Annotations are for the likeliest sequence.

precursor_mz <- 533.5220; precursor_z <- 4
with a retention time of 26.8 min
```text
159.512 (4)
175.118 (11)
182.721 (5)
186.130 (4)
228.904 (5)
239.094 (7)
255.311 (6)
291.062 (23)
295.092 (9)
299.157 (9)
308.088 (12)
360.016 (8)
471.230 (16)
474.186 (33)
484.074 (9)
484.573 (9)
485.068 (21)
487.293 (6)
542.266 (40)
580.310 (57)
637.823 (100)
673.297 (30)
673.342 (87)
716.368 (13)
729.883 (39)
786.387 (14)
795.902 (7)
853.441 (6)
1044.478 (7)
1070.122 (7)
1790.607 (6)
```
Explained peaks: 175.118: y1 | 471.230: b4 | 487.293: y4 | 542.266: b5 | 580.310: y10++ | 637.823: y11++ | 673.342: y12++ | 729.883: y13++ | 786.387: b7
Potential peptides: {"QRADAMLADAQTRSEAQLR": "90%"}
Precursor mass error: -0.5 ppm
Cleavages seen: 8 of 18
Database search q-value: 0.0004
Protein match: Cell wall synthesis protein Wag31 (wag31, A0R006)
Location: 166-184
Protein's organism: Mycolicibacterium smegmatis
Order taken from the database: Q1-D4, A10-E15, A16-L18

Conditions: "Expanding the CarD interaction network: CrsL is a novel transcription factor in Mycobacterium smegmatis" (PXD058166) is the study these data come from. Derived from Mycolicibacterium smegmatis. Experimental condition: material: cells; genotype: CarD-FLAG; treatment: anhydrotetracycline induction; dose: 1 ng/mL anhydrotetracycline; time: stationary phase (24 h); medium: Middlebrook 7H9 with 0.2% glycerol and 0.05% Tween 80; extract: anti-FLAG immunoprecipitation eluate. Digestion: trypsin. These are HCD spectra acquired on Orbitrap Fusion Lumos.